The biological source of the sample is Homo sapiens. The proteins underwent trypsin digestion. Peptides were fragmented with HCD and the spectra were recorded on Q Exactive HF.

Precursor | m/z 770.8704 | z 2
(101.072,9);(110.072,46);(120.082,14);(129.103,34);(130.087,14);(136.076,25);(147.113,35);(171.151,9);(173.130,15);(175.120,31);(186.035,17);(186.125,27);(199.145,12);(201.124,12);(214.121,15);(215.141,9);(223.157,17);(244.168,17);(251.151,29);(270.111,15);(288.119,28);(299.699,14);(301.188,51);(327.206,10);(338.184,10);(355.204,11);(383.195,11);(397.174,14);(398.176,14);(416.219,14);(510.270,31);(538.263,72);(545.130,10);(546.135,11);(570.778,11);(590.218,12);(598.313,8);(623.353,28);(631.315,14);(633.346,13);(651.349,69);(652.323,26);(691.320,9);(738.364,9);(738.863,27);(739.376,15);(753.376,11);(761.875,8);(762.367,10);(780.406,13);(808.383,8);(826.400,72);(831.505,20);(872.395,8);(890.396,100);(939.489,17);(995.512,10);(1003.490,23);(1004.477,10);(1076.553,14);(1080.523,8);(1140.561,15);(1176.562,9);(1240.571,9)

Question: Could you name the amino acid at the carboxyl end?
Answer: K, lysine.

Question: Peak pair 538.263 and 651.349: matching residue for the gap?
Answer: Gap 113.086: leucine or isoleucine (L/I), residue mass 113.084.

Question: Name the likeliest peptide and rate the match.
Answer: GETIHIPTM(ox)EN(deam)GPK - very high, 98%

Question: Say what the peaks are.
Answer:
  110.072 immonium H
  129.103 y1-H2O
  130.087 y1-NH3
  147.113 y1
  215.141 internal TI
  223.157 internal IH-CO
  244.168 y2
  251.151 internal IH
  270.111 b3-H2O
  288.119 b3
  301.188 y3
  383.195 b4-H2O
  397.174 y7++
  416.219 y4
  510.270 a5
  538.263 b5
  570.778 y10++
  590.218 internal PTM(ox)EN(deam)
  623.353 a6
  633.346 b6-H2O
  651.349 b6
  761.875 precursor-H2O++
  762.367 precursor-NH3++
  826.400 y8-CH4SO
  872.395 y8-H2O
  890.396 y8
  939.489 y9-CH4SO
  1003.490 y9
  1176.562 b11-CH4SO
  1240.571 b11

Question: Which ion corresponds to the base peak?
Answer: Ion: y8. m/z: 890.396. Corresponds to the last 8 residues (PTMENGPK), charge 1+.

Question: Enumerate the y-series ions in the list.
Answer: y1, y2, y3, y4, y7, y8, y9 and y10.

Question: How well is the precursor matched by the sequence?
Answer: m/z (calc) = 770.8692; error = +1.5 ppm.